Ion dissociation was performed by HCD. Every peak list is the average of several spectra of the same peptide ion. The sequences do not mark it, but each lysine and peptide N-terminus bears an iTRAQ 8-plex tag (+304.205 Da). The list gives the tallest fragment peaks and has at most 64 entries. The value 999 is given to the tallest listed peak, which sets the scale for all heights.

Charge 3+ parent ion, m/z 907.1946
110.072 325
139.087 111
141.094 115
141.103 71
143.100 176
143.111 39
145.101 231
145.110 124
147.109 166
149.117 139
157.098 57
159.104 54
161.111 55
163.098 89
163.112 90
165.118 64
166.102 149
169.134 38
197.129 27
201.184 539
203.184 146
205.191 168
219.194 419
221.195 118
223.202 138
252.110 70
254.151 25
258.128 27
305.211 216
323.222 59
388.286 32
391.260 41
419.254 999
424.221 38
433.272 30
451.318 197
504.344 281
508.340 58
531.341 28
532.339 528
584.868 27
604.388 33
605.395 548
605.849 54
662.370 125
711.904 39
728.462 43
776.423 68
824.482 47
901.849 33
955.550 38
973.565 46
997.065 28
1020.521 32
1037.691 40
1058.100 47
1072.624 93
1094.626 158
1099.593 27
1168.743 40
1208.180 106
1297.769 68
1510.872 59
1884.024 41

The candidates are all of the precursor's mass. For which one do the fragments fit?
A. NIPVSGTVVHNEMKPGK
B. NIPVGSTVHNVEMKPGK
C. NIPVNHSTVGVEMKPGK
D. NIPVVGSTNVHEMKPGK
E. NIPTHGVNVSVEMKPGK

NIPVGSTVHNVEMKPGK (B).

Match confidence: almost certain
Assigned peaks: y_1 (451.32), y_2 (508.34), y_3 (605.40), y_4 (1037.69), y_5 (1168.74), y_5++ (584.87), y_6 (1297.77), y_8 (1510.87), y_9++ (824.48), y_15++ (1094.63), b_1 (419.25), b_2 (532.34), b_4 (728.46), b_7 (973.57), b_8 (1072.62), b_10++ (662.37), b_11++ (711.90), b_12++ (776.42), b_14++ (1058.10), b_7-H2O (955.55), a_1 (391.26), a_2 (504.34), internal VG (157.10), internal PV-CO (169.13), internal PV (197.13), internal HN (252.11), internal PVG (254.15), imm H (110.07), cleaved tag (305.21)